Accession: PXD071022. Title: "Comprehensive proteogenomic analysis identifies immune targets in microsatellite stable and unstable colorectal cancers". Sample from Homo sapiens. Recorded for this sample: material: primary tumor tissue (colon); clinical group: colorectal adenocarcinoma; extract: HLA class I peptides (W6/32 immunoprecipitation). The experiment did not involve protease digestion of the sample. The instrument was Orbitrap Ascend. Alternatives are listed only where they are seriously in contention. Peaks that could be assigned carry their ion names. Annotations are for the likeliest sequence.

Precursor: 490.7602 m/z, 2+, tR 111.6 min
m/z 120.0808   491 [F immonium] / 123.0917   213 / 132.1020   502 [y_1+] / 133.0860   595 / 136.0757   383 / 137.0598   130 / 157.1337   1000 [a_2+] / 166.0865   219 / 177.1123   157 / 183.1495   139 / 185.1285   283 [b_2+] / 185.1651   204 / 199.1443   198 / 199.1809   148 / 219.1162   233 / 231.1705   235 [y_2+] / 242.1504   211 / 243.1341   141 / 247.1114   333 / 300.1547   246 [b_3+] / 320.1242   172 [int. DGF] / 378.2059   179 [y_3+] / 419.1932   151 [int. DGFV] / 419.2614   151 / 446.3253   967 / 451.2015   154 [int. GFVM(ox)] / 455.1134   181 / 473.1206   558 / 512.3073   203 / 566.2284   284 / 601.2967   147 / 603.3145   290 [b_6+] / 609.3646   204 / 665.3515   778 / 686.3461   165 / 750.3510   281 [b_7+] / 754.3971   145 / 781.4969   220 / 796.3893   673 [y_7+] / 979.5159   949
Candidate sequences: {"ALDGFVM(ox)VL": "99%"}
Calculated mass: 979.5049 Da | Precursor error: +1.0 ppm | Intensity explained: 36% | Backbone bonds with an ion: 5 of 8 | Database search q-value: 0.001 | Taxon: Homo sapiens | Observed mass: 979.506 Da | Order taken from the database: A1-L2, G4-V6